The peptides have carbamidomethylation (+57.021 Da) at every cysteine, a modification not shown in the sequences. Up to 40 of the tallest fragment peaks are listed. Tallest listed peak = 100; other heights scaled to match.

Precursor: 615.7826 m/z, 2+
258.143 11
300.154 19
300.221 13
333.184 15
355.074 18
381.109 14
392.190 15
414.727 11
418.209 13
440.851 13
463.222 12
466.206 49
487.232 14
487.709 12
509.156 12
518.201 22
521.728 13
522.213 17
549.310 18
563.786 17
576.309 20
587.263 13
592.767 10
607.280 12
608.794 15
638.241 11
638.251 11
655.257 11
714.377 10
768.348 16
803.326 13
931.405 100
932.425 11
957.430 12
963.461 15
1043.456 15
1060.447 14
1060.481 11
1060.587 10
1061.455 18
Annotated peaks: 931.405 is y_6, 466.206 is y_6²⁺, 518.201 is y_3, 576.309 is b_5, 300.154 is b_3, 1061.455 is y_7 M+1, 522.213 is y_7-NH3²⁺, 768.348 is y_5, 1060.447 is y_7, 521.728 is y_7-H2O²⁺, 587.263 is y_8²⁺, 463.222 is b_4, 509.156 is HY(+79.97)Q internal, 258.143 is y_2-NH3, 655.257 is y_4, 638.241 is y_4-NH3
Proposed peptide: GIEYLHY(+79.97)QK 0.99
PTMs: phosphorylation on Y7
Molecular formula: C54H80N13O18P
Calculated monoisotopic mass: 1229.5482 Da
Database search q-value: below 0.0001
Protein match: Calcium/calmodulin-dependent protein kinase kinase 2 (CAMKK2, Q96RR4)
Residues: 299-307

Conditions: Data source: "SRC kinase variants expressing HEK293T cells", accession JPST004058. Source species: Homo sapiens. Recorded for this sample: strain: HEK293T; material: cell lysate; extract: TiO2 phosphopeptide enrichment. The digest was prepared with trypsin.